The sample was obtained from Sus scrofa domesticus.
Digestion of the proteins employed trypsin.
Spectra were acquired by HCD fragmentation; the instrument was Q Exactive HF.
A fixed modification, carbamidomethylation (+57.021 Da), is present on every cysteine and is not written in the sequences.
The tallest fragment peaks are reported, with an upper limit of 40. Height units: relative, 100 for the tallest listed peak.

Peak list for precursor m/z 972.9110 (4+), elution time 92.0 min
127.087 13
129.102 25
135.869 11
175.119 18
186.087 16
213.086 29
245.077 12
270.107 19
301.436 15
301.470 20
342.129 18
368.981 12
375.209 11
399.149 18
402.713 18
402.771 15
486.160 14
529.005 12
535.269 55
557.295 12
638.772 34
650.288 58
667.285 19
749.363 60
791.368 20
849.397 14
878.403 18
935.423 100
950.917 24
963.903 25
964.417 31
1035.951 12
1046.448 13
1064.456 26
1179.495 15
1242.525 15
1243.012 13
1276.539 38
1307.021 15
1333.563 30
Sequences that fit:
#1 KVDVDEYDENKFVDEEDGGDGQAGPDEGEVDSCLR isolated at M+1 (tentative)
#2 KVDVDEYDEN[Deamidated]KFVDEEDGGDGQAGPDEGEVDSCLR (doubtful)
Fragment annotation, taking the likeliest candidate:
  935.423 y8
  749.363 y6
  650.288 y5
  535.269 y4
  1276.539 y11
  638.772 y11 2+
  964.417 b8
  1333.563 y12
  213.086 int. PD
  1064.456 y9
  791.368 b13 2+
  270.107 int. GPD
  667.285 y12 2+
  342.129 int. PDE
  399.149 int. GPDE
  175.119 y1
  878.403 y7
  186.087 int. GQ
  1179.495 y10
  1242.525 b22 2+
  849.397 b7
  1046.448 y9-H2O
  245.077 int. DE
  557.295 b5